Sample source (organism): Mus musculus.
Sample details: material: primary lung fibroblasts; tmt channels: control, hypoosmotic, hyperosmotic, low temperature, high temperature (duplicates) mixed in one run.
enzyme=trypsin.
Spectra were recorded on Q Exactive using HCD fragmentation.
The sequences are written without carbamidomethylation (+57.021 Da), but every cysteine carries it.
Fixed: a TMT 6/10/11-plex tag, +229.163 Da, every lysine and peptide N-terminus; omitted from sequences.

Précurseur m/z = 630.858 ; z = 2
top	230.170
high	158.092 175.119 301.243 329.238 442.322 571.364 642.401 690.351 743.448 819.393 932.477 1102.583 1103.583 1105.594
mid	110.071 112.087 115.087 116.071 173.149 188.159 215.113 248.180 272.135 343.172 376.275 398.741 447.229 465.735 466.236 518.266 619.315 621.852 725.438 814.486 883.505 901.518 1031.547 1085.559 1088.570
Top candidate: VLEATASAGGR
Assignment confidence: 0.99
Monoisotopic mass: 1259.7037 Da | Intensity explained: 75% | Cleavages seen: 8 of 10 | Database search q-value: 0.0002 | From protein: Peroxisomal N(1)-acetyl-spermine/spermidine oxidase (Paox, Q8C0L6) | Protein positions: 35-45 | Organism: Mus musculus | Order not fixed by the main ion series: A8-G10
Peak labels: y(1) = 175.119, y(5) = 447.229, y(6) = 518.266, y(7) = 619.315, y(8) = 690.351, y(9) = 819.393, y(10) = 932.477, b(1) = 329.238, b(2) = 442.322, b(3) = 571.364, b(4) = 642.401, b(5) = 743.448, b(6) = 814.486, b(7) = 901.518, y(1)-NH3 = 158.092, y(2)-NH3 = 215.113, y(3)-NH3 = 272.135, y(4)-NH3 = 343.172, b(5)-H2O = 725.438, b(7)-H2O = 883.505, a(1) = 301.243, precursor-H2O^2 = 621.852, Imm-R-NH3 = 112.087, whole tag = 230.170